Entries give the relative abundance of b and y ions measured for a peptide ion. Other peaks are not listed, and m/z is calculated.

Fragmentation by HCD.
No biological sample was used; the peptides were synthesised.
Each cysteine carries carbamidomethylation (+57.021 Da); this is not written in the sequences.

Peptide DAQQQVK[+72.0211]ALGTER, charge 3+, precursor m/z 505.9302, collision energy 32
{175.119, 492} "y1"
{187.071, 168} "b2"
{304.162, 48} "y2"
{315.130, 140} "b3"
{405.209, 170} "y3"
{423.738, 170} "y7²⁺"
{435.719, 21} "b7²⁺"
{443.188, 178} "b4"
{462.231, 999} "y4"
{556.291, 85} "b10²⁺"
{571.247, 136} "b5"
{575.315, 580} "y5"
{601.330, 31} "y10²⁺"
{646.352, 775} "y6"
{670.315, 295} "b6"
{846.468, 248} "y7"
{870.432, 42} "b7"
{941.469, 44} "b8"
{945.536, 30} "y8"

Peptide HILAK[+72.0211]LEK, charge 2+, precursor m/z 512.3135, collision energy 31
{147.113, 356} "y1"
{218.139, 17} "b4²⁺"
{251.150, 809} "b2"
{276.155, 152} "y2"
{318.197, 134} "b5²⁺"
{364.234, 75} "b3"
{374.739, 31} "b6²⁺"
{389.239, 173} "y3"
{435.271, 19} "b4"
{439.261, 11} "b7²⁺"
{589.356, 123} "y4"
{635.388, 441} "b5"
{660.393, 107} "y5"
{748.472, 94} "b6"
{773.477, 999} "y6"
{877.514, 46} "b7"
{886.561, 448} "y7"

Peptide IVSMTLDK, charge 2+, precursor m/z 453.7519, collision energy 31
{147.113, 58} "y1"
{213.160, 236} "b2"
{262.140, 124} "y2"
{300.192, 24} "b3"
{304.160, 3} "y5²⁺"
{375.224, 78} "y3"
{476.271, 132} "y4"
{532.280, 6} "b5"
{607.312, 57} "y5"
{694.344, 999} "y6"
{760.391, 10} "b7"
{793.412, 202} "y7"